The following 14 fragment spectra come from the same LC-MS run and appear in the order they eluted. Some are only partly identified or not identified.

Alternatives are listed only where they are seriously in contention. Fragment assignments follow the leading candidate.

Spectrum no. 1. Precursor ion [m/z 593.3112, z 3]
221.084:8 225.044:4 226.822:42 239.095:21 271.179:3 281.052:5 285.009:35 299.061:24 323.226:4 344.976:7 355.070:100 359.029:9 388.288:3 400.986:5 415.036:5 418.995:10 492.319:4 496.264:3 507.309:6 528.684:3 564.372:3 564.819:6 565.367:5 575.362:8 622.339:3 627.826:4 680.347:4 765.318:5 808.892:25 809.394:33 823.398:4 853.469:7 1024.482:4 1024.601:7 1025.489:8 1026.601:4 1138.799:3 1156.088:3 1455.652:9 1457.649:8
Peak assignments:
| m/z | ion |
|---|---|
| 507.31 | y(6)(2+) |
| 564.82 | y(7)(2+) +D |
| 622.34 | y(8)(2+) +D |
| 765.32 | b(4) |
| 627.83 | b(6)(2+) +GK[TMTpro] |
Candidate: [TMTpro]-DDDDGK[TMTpro]VYSR [90%]
Calculated monoisotopic mass: 1776.9139 Da
Organism: Bdellovibrio bacteriovorus

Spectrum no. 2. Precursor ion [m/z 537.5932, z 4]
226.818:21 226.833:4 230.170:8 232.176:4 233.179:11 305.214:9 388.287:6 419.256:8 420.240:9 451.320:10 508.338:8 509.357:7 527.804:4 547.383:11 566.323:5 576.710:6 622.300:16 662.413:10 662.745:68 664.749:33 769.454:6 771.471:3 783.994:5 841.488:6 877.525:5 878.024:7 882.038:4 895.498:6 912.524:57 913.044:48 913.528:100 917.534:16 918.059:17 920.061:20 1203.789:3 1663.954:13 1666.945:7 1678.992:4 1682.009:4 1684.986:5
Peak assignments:
| m/z | ion |
|---|---|
| 451.32 | y(1) +K[TMTpro] |
| 547.38 | y(4)(2+) +PLK[TMTpro] |
| 509.36 | y(5)(3+) +K[TMTpro] |
| 576.71 | y(7)(3+) +SD |
| 420.24 | b(1) +[TMTpro]-D |
| 622.30 | b(3) +SD |
| 527.80 | b(4)(2+) +K[TMTpro] |
| 305.21 | whole tag |
Candidate: [TMTpro]-DSDK[TMTpro]PLK[TMTpro]K[TMTpro] [90%]
Calculated monoisotopic mass: 2146.3468 Da
Organism: Bdellovibrio bacteriovorus

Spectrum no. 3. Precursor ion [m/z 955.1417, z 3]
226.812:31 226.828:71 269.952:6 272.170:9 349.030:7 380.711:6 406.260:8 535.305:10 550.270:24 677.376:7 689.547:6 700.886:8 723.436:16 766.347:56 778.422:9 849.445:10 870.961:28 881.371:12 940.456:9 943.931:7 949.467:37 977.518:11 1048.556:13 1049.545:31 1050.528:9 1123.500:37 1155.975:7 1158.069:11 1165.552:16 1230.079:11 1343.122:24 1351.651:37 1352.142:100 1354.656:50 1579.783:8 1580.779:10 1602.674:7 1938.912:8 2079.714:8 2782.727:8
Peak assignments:
| m/z | ion |
|---|---|
| 550.27 | y(5) |
| 766.35 | y(7) +SE |
| 881.37 | y(8) +D |
| 1123.50 | y(10) +IE |
| 406.26 | b(1) +[TMTpro]-T |
| 535.31 | b(2) +E |
| 677.38 | b(4) +AA |
| 778.42 | b(5) +T |
| 977.52 | b(7) +AQ |
| 1048.56 | b(8) +A |
| 700.89 | b(11)(2+) +PVR |
| 870.96 | b(14)(2+) +QPD |
| 1049.55 | b(17)(2+) +IED |
| 949.47 | p-17(3+) |
Candidate: [TMTpro]-TEAATAQAPVRQPDIEDSEGFNGR [90%]
Calculated monoisotopic mass: 2862.4069 Da
Organism: Bdellovibrio bacteriovorus

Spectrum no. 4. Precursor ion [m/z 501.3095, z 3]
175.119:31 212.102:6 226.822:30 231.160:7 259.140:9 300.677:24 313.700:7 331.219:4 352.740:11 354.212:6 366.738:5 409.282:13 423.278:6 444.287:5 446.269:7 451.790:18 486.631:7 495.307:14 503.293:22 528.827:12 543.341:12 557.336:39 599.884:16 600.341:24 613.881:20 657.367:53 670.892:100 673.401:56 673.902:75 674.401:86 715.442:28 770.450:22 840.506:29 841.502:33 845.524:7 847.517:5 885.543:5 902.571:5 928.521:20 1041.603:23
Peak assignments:
| m/z | ion |
|---|---|
| 175.12 | y(1) +R |
| 446.27 | y(4) +GLT |
| 503.29 | y(5) +G |
| 600.34 | y(6) +P |
| 300.68 | y(6)(2+) |
| 657.37 | y(7) +G |
| 770.45 | y(8) +L |
| 928.52 | y(10) +SA |
| 1041.60 | y(11) +L |
| 231.16 | b(1)(2+) +[TMTpro]-R |
| 331.22 | b(3)(2+) +LS |
| 366.74 | b(4)(2+) +A |
| 423.28 | b(5)(2+) +L |
| 902.57 | b(6) +G |
| 451.79 | b(6)(2+) |
| 528.83 | b(8)(2+) +PG |
| 557.34 | b(9)(2+) +G |
| 613.88 | b(10)(2+) +L |
| 259.14 | y(2)-17 |
| 715.44 | b(4)-17 |
| 885.54 | b(6)-17 |
| 495.31 | p-18(3+) |
| 212.10 | internal GPG |
Candidate: [TMTpro]-RLSALGPGGLTR [50%]; [TMTpro]-RISALGPGGLTR [50%]

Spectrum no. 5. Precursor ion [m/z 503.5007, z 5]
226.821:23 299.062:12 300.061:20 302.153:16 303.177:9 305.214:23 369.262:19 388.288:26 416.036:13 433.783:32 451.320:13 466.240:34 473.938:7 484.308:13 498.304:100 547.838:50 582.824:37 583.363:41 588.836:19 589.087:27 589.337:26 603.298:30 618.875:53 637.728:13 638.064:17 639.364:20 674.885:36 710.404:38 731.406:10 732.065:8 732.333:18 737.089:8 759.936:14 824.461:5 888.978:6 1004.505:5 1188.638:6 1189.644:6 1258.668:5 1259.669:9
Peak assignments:
| m/z | ion |
|---|---|
| 303.18 | y(2) +QR |
| 466.24 | y(3) +Y |
| 603.30 | y(4) +H |
| 302.15 | y(4)(2+) |
| 732.33 | y(5) +E |
| 582.82 | y(6)(2+) +K[TMTpro] |
| 639.36 | y(7)(2+) +L |
| 674.89 | y(8)(2+) +A |
| 710.40 | y(9)(2+) +A |
| 473.94 | y(9)(3+) |
| 759.94 | y(10)(2+) +V |
| 824.46 | y(11)(2+) +E |
| 888.98 | y(12)(2+) +E |
| 369.26 | b(1)(2+) +[TMTpro]-K[TMTpro] |
| 433.78 | b(2)(2+) +E |
| 498.30 | b(3)(2+) +E |
| 547.84 | b(4)(2+) +V |
| 618.88 | b(6)(2+) +AA |
| 637.73 | b(9)(3+) +LK[TMTpro]E |
| 305.21 | whole tag |
| 638.06 | b(9)(3+) iso1 |
Candidate: [TMTpro]-K[TMTpro]EEVAALK[TMTpro]EHYQR [99%]
Calculated monoisotopic mass: 2512.4583 Da
Organism: Bdellovibrio bacteriovorus

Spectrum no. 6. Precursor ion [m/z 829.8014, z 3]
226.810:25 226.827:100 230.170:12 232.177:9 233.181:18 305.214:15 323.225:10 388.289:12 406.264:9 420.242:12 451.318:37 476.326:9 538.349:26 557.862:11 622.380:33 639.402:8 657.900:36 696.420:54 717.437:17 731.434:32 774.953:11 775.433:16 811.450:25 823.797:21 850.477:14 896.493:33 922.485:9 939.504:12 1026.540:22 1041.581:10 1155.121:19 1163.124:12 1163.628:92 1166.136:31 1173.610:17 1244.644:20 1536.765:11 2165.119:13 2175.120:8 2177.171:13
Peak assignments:
| m/z | ion |
|---|---|
| 451.32 | y(1) +K[TMTpro] |
| 538.35 | y(2) +S |
| 639.40 | y(3) +T |
| 696.42 | y(4) +G |
| 811.45 | y(5) +D |
| 939.50 | y(6) +Q |
| 1026.54 | y(7) +S |
| 1173.61 | y(8) +F |
| 1244.64 | y(9) +A |
| 1536.77 | y(11) +YE |
| 1041.58 | y(13)(2+) +LK[TMTpro] |
| 406.26 | b(1) +[TMTpro]-T |
| 476.33 | b(3)(2+) +LK[TMTpro] |
| 557.86 | b(4)(2+) +Y |
| 622.38 | b(5)(2+) +E |
| 657.90 | b(6)(2+) +A |
| 731.43 | b(7)(2+) +F |
| 774.95 | b(8)(2+) +S |
| 896.49 | b(10)(2+) +QD |
| 922.49 | y(6)-17 |
| 823.80 | p-18(3+) |
| 305.21 | whole tag |
Candidate: [TMTpro]-TLK[TMTpro]YEAFSQDGTSK[TMTpro] [99%]
Calculated monoisotopic mass: 2486.3838 Da
Organism: Bdellovibrio bacteriovorus

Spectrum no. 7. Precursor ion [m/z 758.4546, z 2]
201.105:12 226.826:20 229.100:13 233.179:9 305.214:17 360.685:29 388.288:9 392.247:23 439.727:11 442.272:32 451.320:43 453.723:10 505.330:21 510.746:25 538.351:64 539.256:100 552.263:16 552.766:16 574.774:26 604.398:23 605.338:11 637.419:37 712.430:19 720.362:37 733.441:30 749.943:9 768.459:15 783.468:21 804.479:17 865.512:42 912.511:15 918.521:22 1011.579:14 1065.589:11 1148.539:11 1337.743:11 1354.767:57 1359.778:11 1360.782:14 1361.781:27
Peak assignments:
| m/z | ion |
|---|---|
| 451.32 | y(1) +K[TMTpro] |
| 712.43 | y(3) +NF |
| 783.47 | y(4) +A |
| 912.51 | y(5) +E |
| 1011.58 | y(6) +V |
| 392.25 | b(1) +[TMTpro]-S |
| 505.33 | b(2) +I |
| 604.40 | b(3) +V |
| 733.44 | b(4) +E |
| 804.48 | b(5) +A |
| 918.52 | b(6) +N |
| 1065.59 | b(7) +F |
| 749.94 | p-17(2+) |
| 305.21 | whole tag |
Candidate: [TMTpro]-SIVEANFK[TMTpro] [99%]
Calculated monoisotopic mass: 1514.8954 Da
Organism: Bdellovibrio bacteriovorus
Likely interfering peptide: [TMTpro]-HYDWNGAMQPMVSK[TMTpro]/3 at m/z 758.05, with y(2) 538.35, b(2) 605.34, y(3) 637.42, b(3) 720.36, y(4) 768.46, y(5) 865.51, b(7) 1148.54

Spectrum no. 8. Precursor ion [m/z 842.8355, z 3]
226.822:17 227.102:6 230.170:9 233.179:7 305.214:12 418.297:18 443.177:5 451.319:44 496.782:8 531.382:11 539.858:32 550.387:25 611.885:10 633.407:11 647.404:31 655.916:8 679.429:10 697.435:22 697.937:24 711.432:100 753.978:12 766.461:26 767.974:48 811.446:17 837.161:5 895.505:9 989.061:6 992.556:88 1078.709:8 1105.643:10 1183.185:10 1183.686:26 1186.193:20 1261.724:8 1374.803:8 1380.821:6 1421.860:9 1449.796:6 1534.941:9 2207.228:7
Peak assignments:
| m/z | ion |
|---|---|
| 451.32 | y(1) +K[TMTpro] |
| 550.39 | y(2) +V |
| 679.43 | y(3) +E |
| 766.46 | y(4) +S |
| 895.51 | y(5) +E |
| 992.56 | y(6) +P |
| 496.78 | y(6)(2+) |
| 1105.64 | y(7) +L |
| 418.30 | b(1) +[TMTpro]-L |
| 531.38 | b(2) +I |
| 1078.71 | b(4) +K[TMTpro]D |
| 539.86 | b(4)(2+) |
| 611.89 | b(6)(2+) +SG |
| 647.40 | b(7)(2+) +A |
| 1421.86 | b(8) +Q |
| 711.43 | b(8)(2+) |
| 1534.94 | b(9) +L |
| 767.97 | b(9)(2+) |
| 989.06 | b(13)(2+) |
| 837.16 | p-17(3+) |
| 227.10 | internal PE |
| 443.18 | internal PESE |
| 305.21 | whole tag |
Candidate: [TMTpro]-LIK[TMTpro]DSGAQLPESEVK[TMTpro] [99%]
Calculated monoisotopic mass: 2525.4886 Da
Organism: Bdellovibrio bacteriovorus

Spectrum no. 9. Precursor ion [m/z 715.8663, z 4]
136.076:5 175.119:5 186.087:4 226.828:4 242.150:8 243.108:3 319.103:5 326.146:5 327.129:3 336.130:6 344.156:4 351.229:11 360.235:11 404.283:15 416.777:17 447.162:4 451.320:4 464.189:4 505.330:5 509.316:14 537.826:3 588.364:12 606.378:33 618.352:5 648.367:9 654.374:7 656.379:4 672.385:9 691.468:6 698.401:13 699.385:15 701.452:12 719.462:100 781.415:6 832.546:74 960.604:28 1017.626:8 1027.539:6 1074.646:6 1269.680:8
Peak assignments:
| m/z | ion |
|---|---|
| 451.32 | y(1) +K[TMTpro] |
| 618.35 | b(4) |
| 781.42 | b(5) +Y |
| 136.08 | imm. Y |
Candidate: [TMTpro]-QGGAYMGYNGPLSASVYTSNSK[TMTpro] [60%]; none of these [40%]

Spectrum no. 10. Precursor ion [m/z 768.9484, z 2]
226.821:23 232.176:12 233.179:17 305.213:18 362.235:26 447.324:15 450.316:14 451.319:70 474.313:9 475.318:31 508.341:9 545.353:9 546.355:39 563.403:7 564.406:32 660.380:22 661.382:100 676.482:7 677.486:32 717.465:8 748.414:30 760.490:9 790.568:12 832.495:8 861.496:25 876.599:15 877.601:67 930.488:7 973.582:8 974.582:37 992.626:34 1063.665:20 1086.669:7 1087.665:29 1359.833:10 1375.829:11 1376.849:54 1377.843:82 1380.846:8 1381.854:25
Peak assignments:
| m/z | ion |
|---|---|
| 451.32 | y(1) +K[TMTpro] |
| 508.34 | y(2) +G |
| 930.49 | b(5) |
| 305.21 | whole tag |
Candidate: [TMTpro]-DSYFLVGK[TMTpro] [90%]
Calculated monoisotopic mass: 1535.8845 Da
Organism: Bdellovibrio bacteriovorus

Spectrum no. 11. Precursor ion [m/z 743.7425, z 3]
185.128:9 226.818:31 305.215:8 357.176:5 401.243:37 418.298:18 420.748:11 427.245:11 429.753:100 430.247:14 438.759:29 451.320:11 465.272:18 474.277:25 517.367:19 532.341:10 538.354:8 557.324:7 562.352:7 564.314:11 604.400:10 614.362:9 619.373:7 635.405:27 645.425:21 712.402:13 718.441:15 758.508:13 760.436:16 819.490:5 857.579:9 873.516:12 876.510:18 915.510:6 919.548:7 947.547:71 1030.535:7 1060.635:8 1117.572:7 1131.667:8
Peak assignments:
| m/z | ion |
|---|---|
| 451.32 | y(1) +K[TMTpro] |
| 538.35 | y(2) +S |
| 635.41 | y(3) +P |
| 564.31 | b(3) +[TMTpro]-GMA |
| 760.44 | b(5) +PV |
| 873.52 | b(6) +L |
| 305.22 | whole tag |
Candidate: [TMTpro]-GMAPVLFTDTQEPSK[TMTpro] [90%]
Calculated monoisotopic mass: 2228.2008 Da
Organism: Bdellovibrio bacteriovorus

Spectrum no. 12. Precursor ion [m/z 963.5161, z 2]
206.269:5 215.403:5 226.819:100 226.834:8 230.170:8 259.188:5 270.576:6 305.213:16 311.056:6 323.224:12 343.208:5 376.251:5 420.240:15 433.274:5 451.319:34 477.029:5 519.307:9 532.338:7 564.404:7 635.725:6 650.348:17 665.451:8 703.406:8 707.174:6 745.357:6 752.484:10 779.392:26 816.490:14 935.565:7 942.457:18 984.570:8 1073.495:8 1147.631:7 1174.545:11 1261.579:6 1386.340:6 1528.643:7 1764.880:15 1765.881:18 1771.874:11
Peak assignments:
| m/z | ion |
|---|---|
| 451.32 | y(1) +K[TMTpro] |
| 564.40 | y(2) +I |
| 665.45 | y(3) +T |
| 752.48 | y(4) +S |
| 984.57 | y(6) +MT |
| 1147.63 | y(7) +Y |
| 420.24 | b(1) +[TMTpro]-D |
| 519.31 | b(2) +V |
| 650.35 | b(3) +M |
| 779.39 | b(4) +E |
| 942.46 | b(5) +Y |
| 1073.50 | b(6) +M |
| 1174.55 | b(7) +T |
| 1261.58 | b(8) +S |
| 305.21 | whole tag |
Candidate: [TMTpro]-DVMEYMTSTIK[TMTpro] [99%]
Calculated monoisotopic mass: 1925.0135 Da
Organism: Bdellovibrio bacteriovorus

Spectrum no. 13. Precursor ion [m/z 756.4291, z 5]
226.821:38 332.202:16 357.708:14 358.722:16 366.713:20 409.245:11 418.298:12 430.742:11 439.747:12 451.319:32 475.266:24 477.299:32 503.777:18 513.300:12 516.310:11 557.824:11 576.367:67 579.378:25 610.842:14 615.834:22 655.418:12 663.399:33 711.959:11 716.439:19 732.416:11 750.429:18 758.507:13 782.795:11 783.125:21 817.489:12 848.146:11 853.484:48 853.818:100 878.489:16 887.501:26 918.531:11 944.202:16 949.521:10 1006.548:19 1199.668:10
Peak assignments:
| m/z | ion |
|---|---|
| 451.32 | y(1) +K[TMTpro] |
| 579.38 | y(2) +Q |
| 716.44 | y(3) +H |
| 358.72 | y(3)(2+) |
| 817.49 | y(4) +T |
| 409.25 | y(4)(2+) |
| 918.53 | y(5) +T |
| 516.31 | y(6)(2+) +I |
| 782.80 | y(16)(3+) |
| 853.48 | y(18)(3+) +PD |
| 477.30 | b(2) +[TMTpro]-TA |
| 576.37 | b(3) +V |
| 663.40 | b(4) +S |
| 750.43 | b(5) +S |
| 878.49 | b(6) +Q |
| 949.52 | b(7) +A |
| 1006.55 | b(8) +G |
| 732.42 | b(5)-18 |
| 783.13 | y(16)(3+) iso1 |
| 853.82 | y(18)(3+) iso1 |
Candidate: [TMTpro]-TAVSSQAGLTPDAGNIK[TMTpro]GEILDITTHQK[TMTpro] [99%]
Calculated monoisotopic mass: 3777.1094 Da
Organism: Bdellovibrio bacteriovorus

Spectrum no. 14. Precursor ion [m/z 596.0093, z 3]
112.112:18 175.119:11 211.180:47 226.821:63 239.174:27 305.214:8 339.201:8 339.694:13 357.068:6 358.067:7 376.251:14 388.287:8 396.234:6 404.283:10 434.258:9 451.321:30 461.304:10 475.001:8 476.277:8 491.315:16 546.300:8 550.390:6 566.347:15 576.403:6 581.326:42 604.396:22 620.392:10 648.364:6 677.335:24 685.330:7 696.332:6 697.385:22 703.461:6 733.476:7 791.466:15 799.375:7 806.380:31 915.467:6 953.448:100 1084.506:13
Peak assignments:
| m/z | ion |
|---|---|
| 451.32 | y(1) +K[TMTpro] |
| 566.35 | y(2) +D |
| 697.39 | y(3) +M |
| 434.26 | b(1) +[TMTpro]-E |
| 581.33 | b(2) +F |
| 791.47 | b(4) +PL |
| 339.20 | internal PLQ |
| 305.21 | whole tag |
Candidate: [TMTpro]-EFPLQAVMDK[TMTpro] [99%]
Calculated monoisotopic mass: 1784.9992 Da
Organism: Bdellovibrio bacteriovorus

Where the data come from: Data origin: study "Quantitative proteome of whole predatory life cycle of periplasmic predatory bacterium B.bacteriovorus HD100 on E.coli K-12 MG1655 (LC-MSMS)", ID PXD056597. The sample comes from Bdellovibrio bacteriovorus HD100. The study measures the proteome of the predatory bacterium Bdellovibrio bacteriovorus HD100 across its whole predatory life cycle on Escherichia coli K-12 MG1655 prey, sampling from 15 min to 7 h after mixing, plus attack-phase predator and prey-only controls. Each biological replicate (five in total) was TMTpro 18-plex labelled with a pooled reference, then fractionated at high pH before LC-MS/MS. The sample: strain: HD100 and K-12 MG1655; material: cell pellet; genotype: wild type; medium: Ca/HEPES buffer. Proteolysis was carried out with trypsin. What were the spectra measured on? Orbitrap Fusion Lumos.